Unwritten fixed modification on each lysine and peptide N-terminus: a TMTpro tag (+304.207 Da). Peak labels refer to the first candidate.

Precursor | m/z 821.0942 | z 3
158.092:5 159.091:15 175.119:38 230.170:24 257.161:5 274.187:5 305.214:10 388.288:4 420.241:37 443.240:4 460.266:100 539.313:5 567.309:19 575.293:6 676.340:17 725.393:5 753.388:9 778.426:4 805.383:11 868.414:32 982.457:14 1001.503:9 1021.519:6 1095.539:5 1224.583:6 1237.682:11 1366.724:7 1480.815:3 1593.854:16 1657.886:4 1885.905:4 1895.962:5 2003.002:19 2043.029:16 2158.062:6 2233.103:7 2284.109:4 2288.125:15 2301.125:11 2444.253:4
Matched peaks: y1 (175.119) | y2 (274.187) | y3 (460.266) | y4 (575.293) | y5 (676.340) | y6 (805.383) | y7 (1237.682) | y8 (1366.724) | y10 (1593.854) | y13²⁺ (1021.519) | b1 (420.241) | b2 (567.309) | b3 (753.388) | b4 (868.414) | b5 (982.457) | b6 (1095.539) | b7 (1224.583) | b11²⁺ (1001.503) | y1-NH3 (158.092) | y2-NH3 (257.161) | y3-NH3 (443.240) | a2 (539.313) | a3 (725.393) | internal KETD (778.426) | imm(W) (159.091) | cleaved tag (305.214)
Candidate: DFWDNLEKETDWVR
Match probability: 99%
Not ruled out: none
Chemical formula: C100[13C]14H167N23[15N]4O33 | Precursor mass error: +1.5 ppm | Explained intensity: 76% | Bonds covered: 13 of 13 | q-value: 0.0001 | Protein: Apolipoprotein A-I (Apoa1, Q00623) | Residues: 93-106 | Observed mass: 2460.261 Da | Residues the ladder does not order: none

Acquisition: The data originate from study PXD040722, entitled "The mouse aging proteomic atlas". Taxonomy: Mus musculus. Experimental condition: strain: C57BL/6J; genotype: wild type; mixed in run: ages 6, 15, 24 and 30 months. The protease here was trypsin. The data come from Orbitrap Fusion Lumos.